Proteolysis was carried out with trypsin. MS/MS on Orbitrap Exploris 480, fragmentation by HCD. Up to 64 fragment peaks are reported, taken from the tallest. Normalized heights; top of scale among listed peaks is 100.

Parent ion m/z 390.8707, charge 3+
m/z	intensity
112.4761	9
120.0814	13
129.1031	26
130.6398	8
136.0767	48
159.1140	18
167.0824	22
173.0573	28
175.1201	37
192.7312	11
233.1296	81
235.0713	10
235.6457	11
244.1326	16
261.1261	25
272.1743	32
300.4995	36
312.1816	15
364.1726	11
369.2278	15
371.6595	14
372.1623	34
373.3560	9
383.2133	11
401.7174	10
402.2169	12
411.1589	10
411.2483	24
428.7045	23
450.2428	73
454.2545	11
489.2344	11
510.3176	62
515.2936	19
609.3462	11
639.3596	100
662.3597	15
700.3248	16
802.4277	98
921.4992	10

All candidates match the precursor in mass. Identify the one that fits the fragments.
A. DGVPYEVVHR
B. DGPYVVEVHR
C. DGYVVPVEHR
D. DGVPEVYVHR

Final answer: A, DGVPYEVVHR. The matched b and y ions number 9 for A, 5 for B, 3 for C and 7 for D.

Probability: 0.99
Ion assignments:
136.0767 → imm Y
173.0573 → b2
175.1201 → y1
233.1296 → int. PY-CO
244.1326 → a3
261.1261 → int. PY
300.4995 → y7+++
312.1816 → y2
401.7174 → y6++
411.2483 → y3
450.2428 → y7++
489.2344 → int. VPYE
510.3176 → y4
639.3596 → y5
802.4277 → y6